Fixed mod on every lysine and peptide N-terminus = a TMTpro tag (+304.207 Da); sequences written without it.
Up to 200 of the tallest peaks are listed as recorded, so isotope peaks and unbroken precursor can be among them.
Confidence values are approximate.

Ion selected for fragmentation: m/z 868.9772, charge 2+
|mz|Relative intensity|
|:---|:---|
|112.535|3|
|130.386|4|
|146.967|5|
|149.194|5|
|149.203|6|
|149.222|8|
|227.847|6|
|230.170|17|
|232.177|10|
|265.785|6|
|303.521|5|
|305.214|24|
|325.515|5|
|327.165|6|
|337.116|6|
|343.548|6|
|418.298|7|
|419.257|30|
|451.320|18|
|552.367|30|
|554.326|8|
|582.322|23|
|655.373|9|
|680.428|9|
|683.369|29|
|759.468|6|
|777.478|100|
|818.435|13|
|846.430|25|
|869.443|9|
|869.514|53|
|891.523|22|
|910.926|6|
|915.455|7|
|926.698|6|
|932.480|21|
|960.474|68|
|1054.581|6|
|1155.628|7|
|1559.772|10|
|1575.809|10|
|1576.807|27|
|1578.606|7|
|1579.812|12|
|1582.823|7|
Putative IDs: {"NYTYNPQTK": "very strong"}
Formula: C66[13C]14H123N15[15N]4O23 | Mass error: +0.5 ppm | Cleavages seen: 8 of 8 | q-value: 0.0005 | Source protein: Glycogenin-1 (Gyg1, Q9R062) | Residues: 221-229 | Protein's organism: Mus musculus | Neutral mass: 1735.940 Da | Specificity: one end was not made by the enzyme | Stretches of unproven order: none
Matched peaks:
777.478	y4
960.474	b5
419.257	b1
552.367	y2
683.369	b3
846.430	b4
305.214	intact tag
582.322	b2
891.523	y5
932.480	a5
451.320	y1
818.435	a4
680.428	y3
655.373	a3
554.326	a2
1155.628	y7
1054.581	y6
759.468	y4-H2O
327.165	int(PQT)

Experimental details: The sample was taken from Mus musculus. The sample: strain: C57BL/6J; genotype: wild type; mixed in run: ages 6, 15, 24 and 30 months. Cleavage enzyme: trypsin. For these measurements the instrument was Orbitrap Fusion Lumos.